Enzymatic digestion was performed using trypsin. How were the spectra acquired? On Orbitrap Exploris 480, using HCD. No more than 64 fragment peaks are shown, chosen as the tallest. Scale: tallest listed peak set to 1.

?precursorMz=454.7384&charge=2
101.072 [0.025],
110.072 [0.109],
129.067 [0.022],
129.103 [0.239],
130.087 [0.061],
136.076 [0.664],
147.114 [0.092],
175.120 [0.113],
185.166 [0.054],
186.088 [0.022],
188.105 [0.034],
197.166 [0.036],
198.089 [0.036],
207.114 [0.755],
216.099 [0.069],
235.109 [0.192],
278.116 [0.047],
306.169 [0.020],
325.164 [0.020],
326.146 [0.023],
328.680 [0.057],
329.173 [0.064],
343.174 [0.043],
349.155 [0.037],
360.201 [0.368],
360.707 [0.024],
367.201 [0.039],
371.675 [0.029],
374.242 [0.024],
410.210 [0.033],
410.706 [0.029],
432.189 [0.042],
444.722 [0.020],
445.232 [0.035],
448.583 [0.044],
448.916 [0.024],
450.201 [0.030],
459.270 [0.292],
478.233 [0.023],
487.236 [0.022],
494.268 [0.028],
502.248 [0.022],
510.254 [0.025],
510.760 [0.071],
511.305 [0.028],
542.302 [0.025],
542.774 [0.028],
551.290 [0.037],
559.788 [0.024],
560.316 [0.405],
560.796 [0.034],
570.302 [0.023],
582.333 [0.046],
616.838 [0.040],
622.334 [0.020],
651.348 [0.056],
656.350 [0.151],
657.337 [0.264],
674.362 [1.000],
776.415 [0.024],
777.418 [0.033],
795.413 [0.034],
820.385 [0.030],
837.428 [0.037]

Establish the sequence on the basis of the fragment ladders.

The 2+ precursor at m/z 454.7384 corresponds to a neutral mass of 907.462 Da.

We read the y series from the C-terminus, starting from water plus a proton (19.018):
y1 175.120: +156.102 = R
y3 360.201: +185.081 = perhaps A + N, or G + Q (order unknown)
y4 459.270: +99.069 = V
y5 560.316: +101.046 = T
y6 674.362: +114.046 = N
y7 837.428: +163.066 = Y
Last y -> MH+ (whole peptide): 71.04 = A

b ions, from the N-terminus, starting at a proton (1.007):
b2 235.109: +234.102 = perhaps A + Y, or F + S, or H + P (order unknown)
b3 349.155: +114.046 = N
b4 450.201: +101.046 = T

These steps get as far as AYNTV[gap 185.081]R, leaving the gaps open.

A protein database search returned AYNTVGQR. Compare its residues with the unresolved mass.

- GQ: calculated 185.080, observed 185.081
Whole peptide: calculated 907.451 Da, measured 907.462.

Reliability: confident
Identified fragments: y1 175.120 | y3 360.201 | y4 459.270 | y5 560.316 | y6 674.362 | y7 837.428 | b2 235.109 | b3 349.155 | b4 450.201 | y3-NH3 343.174 | y5-H2O 542.302 | y6-H2O 656.350 | y6-NH3 657.337 | y6-H2O 2+ 328.680 | y6-NH3 2+ 329.173 | y7-H2O 2+ 410.210 | y7-NH3 2+ 410.706 | b4-H2O 432.189 | a2 207.114 | internal-GQ 186.088 | internal-NT-CO 188.105 | internal-NT-H2O 198.089 | internal-NT 216.099 | internal-YN 278.116 | internal-YNTV 478.233 | imm. Q 101.072 | imm. Y 136.076